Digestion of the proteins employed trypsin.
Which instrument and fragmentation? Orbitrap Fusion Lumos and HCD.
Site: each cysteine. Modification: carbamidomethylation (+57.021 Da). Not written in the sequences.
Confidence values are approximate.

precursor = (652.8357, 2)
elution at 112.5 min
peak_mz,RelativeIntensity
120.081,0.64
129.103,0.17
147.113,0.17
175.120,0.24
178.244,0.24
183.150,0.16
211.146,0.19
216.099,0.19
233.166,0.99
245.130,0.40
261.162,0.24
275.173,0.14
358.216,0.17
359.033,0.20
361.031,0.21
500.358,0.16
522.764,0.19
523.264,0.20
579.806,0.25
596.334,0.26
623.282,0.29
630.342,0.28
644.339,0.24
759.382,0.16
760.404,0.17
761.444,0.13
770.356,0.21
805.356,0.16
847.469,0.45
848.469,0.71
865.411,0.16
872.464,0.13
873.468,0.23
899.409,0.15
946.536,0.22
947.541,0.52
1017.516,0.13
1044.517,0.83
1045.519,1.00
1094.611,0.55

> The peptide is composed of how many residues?
Residues: 11.

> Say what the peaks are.
Imm-F 120.08
y1-18 129.10
y1 147.11
a2 233.17
b2 261.16
y2 275.17
y9(2+) 522.76
y9(2+) M+1 523.26
y5 630.34
y6 759.38
y7 872.46
y9 1044.52
y9 M+1 1045.52

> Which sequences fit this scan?
FLGDIEHAFQK, 99%

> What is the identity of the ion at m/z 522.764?
m/z 522.764, ion y9(2+), the last 9 residues (GDIEHAFQK), charge 2+.